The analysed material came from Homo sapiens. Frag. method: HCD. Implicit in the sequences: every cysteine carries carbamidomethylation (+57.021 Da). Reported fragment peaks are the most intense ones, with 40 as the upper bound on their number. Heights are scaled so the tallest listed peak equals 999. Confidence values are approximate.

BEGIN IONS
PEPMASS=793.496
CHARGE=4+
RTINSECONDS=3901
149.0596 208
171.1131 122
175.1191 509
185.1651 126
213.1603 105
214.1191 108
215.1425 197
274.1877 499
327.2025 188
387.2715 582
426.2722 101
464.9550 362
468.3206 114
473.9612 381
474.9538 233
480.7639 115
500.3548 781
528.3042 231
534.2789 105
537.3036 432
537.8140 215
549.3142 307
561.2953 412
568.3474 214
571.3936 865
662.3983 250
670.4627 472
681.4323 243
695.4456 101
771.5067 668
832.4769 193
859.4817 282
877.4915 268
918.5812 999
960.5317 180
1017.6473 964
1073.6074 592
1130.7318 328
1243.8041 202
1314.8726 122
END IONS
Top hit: LQAHVLGGTLTVAVGGVLVAALLVFTVALLVR
Confidence: 0.90
Modifications: none
Molecular formula: C149H256N38O37
Monoisotopic mass: 3169.9319 Da
Intensity explained: 72%
Backbone bonds with an ion: 14 of 31
Taxon: Homo sapiens
Order not shown by the fragments: L1-V5, G7-T9, L10-A21
Marked peaks: 175.1191 = y1, 274.1877 = y2, 387.2715 = y3, 500.3548 = y4, 571.3936 = y5, 670.4627 = y6, 771.5067 = y7, 918.5812 = y8, 1017.6473 = y9, 1130.7318 = y10, 1243.8041 = y11, 549.3142 = b5, 662.3983 = b6, 877.4915 = b9, 859.4817 = b9-H2O, 1073.6074 = b11-H2O, 537.3036 = b11-H2O(2+), 171.1131 = int LG, 185.1651 = int VL-CO, 213.1603 = int VL, 214.1191 = int VGG, 327.2025 = int VLGG